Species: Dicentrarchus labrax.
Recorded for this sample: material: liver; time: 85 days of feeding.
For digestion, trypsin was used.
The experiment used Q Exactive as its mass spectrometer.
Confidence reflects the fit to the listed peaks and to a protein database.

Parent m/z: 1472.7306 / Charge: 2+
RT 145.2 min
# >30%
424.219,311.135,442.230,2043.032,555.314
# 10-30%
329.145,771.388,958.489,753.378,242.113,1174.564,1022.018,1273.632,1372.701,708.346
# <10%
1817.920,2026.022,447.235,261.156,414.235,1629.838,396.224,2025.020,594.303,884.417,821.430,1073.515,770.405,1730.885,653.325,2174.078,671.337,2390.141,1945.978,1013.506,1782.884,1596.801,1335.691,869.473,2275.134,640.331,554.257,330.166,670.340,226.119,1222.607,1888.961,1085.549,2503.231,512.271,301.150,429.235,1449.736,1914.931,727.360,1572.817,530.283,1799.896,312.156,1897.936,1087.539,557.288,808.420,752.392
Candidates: {"[+42.0106]-AQSILDTMPGASTGTVVVTDHLNFWGGK": "99%"}
Modified residues: acetylation on the N-terminus | Intensity explained: 91% | Bond coverage: 23 of 27 | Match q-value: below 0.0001 | Source protein: Aldehyde dehydrogenase 9 family, member A1a, tandem duplicate 2 (LOC127350611, A0A8P4JYZ5) | Position in protein: 43-70 | Taxon: Dicentrarchus labrax | Observed mass: 2943.447 Da
Assigned peaks: {"261.156": "y3", "447.235": "y4", "594.303": "y5", "708.346": "y6", "821.430": "y7", "958.489": "y8", "1073.515": "y9", "1174.564": "y10", "1273.632": "y11", "1372.701": "y12", "1572.817": "y14", "1629.838": "y15", "1730.885": "y16", "1817.920": "y17", "1888.961": "y18", "1945.978": "y19", "2043.032": "y20", "1022.018": "y20++", "2174.078": "y21", "1087.539": "y21++", "2275.134": "y22", "2390.141": "y23", "2503.231": "y24", "242.113": "b2", "329.145": "b3", "442.230": "b4", "555.314": "b5", "670.340": "b6", "771.388": "b7", "1799.896": "y17-H2O", "2025.020": "y20-H2O", "1013.506": "y20-NH3++", "311.135": "b3-H2O", "424.219": "b4-H2O", "753.378": "b7-H2O", "884.417": "b8-H2O", "301.150": "a3", "414.235": "a4", "226.119": "PGA internal", "312.156": "LDT-H2O internal", "330.166": "LDT internal", "429.235": "SILD internal", "2026.022": "y20-H2O M+1"}